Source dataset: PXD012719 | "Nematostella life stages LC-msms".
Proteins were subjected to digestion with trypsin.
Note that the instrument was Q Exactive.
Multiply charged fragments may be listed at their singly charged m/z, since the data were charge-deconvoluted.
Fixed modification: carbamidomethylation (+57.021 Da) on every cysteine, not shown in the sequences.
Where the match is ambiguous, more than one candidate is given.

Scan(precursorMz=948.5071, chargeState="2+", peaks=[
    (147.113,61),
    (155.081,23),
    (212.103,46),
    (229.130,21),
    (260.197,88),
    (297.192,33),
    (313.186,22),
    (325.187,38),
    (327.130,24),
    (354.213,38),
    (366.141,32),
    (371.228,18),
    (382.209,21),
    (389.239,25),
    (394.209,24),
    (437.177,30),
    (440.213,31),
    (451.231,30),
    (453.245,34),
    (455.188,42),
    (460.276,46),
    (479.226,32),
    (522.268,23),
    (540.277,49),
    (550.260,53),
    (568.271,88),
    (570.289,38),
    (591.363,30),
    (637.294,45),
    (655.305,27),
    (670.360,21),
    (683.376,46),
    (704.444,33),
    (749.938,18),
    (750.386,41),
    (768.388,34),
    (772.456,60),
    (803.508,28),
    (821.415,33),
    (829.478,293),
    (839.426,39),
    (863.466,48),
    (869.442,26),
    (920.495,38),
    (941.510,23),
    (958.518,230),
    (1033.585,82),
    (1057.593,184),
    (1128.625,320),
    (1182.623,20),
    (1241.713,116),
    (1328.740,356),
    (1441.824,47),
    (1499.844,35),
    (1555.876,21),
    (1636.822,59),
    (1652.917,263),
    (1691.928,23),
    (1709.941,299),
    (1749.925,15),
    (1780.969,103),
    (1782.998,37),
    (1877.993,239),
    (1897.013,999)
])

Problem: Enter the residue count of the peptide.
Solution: Residues: 20.

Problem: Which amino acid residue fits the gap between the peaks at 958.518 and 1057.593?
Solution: The distance between the peaks is 99.075, which fits the residue mass of valine (V), 99.068.

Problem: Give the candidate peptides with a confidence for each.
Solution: {"DAGPGGLSLAVEGPSKAEIK": 0.99}

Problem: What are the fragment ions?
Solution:
y1: 147.11
int. GP: 155.08
int. GPG: 212.10
y2: 260.20
int. PSK: 313.19
int. PGGL: 325.19
y3-H2O: 371.23
y3: 389.24
b6-H2O: 437.18
b6: 455.19
y4: 460.28
a7: 540.28
b7-H2O: 550.26
b7: 568.27
b8-H2O: 637.29
b8: 655.31
b9: 768.39
y7: 772.46
b10-H2O: 821.42
y8: 829.48
b10: 839.43
y9: 958.52
y10: 1057.59
y11: 1128.63
y12: 1241.71
y13: 1328.74
y14: 1441.82
y16: 1555.88
b18: 1636.82
y17: 1652.92
y18-H2O: 1691.93
y18: 1709.94
y19: 1780.97

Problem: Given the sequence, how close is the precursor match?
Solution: Theoretical m/z 948.5073; mass error -0.2 ppm.